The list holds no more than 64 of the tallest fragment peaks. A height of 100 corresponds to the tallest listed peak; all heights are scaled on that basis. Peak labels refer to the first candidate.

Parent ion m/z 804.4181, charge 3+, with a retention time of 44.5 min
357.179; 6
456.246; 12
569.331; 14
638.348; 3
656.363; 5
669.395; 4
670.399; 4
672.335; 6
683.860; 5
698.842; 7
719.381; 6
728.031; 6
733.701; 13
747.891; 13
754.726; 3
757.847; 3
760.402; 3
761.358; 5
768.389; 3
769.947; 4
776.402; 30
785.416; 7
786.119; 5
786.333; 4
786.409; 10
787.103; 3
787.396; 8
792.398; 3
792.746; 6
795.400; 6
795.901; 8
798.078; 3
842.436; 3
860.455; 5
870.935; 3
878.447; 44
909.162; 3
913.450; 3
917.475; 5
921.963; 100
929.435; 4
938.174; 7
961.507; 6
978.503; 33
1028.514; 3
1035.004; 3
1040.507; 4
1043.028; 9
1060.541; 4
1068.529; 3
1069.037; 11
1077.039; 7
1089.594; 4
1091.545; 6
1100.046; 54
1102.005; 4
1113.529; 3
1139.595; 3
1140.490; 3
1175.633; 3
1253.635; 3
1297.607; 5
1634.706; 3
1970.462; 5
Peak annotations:
- y10, 1139.595
- y11, 1253.635
- y12++, 683.860
- y13++, 719.381
- y14++, 747.891
- y15++, 776.402
- y17++, 878.447
- y18++, 921.963
- y19++, 978.503
- y20++, 1043.028
- y21++, 1100.046
- y21+++, 733.701
- b4, 456.246
- b5, 569.331
- b6, 656.363
- b8, 860.455
- b9, 917.475
- y16-H2O++, 795.901
- y18-NH3++, 913.450
- y21-NH3++, 1091.545
- b6-H2O, 638.348
- b7-H2O, 785.416
- b7-NH3, 786.409
- b8-H2O, 842.436
- b11-NH3, 1028.514
- int. INE, 357.179
Peptide matches: {"VINELSFGGGAINDTLMHLANPK": "firm"}
PTMs: none; Precursor error: +0.4 ppm; Intensity explained: 70%; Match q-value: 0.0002; Neutral mass: 2410.232 Da

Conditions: The sample originates from Staphylococcus aureus. Recorded for this sample: strain: USA300 JE2; material: cells; medium: tryptic soy agar with 100 mM MgCl2; time: 24 h growth; extract: streptavidin enrichment of probe-labelled proteins. The peptides come from proteins digested with trypsin. MS/MS on LTQ Orbitrap, fragmentation by CID.